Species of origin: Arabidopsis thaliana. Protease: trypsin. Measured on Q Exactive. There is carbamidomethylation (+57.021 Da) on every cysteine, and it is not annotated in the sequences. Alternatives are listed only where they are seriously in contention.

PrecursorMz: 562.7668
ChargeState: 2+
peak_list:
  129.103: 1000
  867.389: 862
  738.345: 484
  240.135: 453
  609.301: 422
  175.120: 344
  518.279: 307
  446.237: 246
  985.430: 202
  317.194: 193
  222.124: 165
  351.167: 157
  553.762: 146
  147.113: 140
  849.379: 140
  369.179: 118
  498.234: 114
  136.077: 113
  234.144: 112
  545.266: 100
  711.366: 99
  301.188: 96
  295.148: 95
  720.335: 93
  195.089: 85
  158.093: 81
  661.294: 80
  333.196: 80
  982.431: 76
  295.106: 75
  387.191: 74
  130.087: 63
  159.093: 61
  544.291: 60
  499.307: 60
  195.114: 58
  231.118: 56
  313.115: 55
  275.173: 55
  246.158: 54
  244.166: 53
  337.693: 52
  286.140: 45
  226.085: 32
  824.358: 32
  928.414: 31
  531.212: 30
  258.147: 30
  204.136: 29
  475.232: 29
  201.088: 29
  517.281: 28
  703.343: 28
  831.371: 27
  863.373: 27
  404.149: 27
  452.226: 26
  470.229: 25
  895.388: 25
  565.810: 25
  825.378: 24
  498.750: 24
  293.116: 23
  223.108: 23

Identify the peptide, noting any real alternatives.
EKEEYEAAR
Assignment confidence: 99%

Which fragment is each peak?
* 136.077 = immonium Y
* 158.093 = y1-NH3
* 175.120 = y1
* 201.088 = int(EA)
* 240.135 = b2-H2O
* 246.158 = y2
* 258.147 = b2
* 293.116 = int(EY)
* 317.194 = y3
* 369.179 = b3-H2O
* 387.191 = b3
* 446.237 = y4
* 553.762 = precursor-H2O²⁺
* 609.301 = y5
* 661.294 = b5-H2O
* 720.335 = y6-H2O
* 738.345 = y6
* 849.379 = y7-H2O
* 867.389 = y7

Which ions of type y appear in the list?
y1, y2, y3, y4, y5, y6 and y7.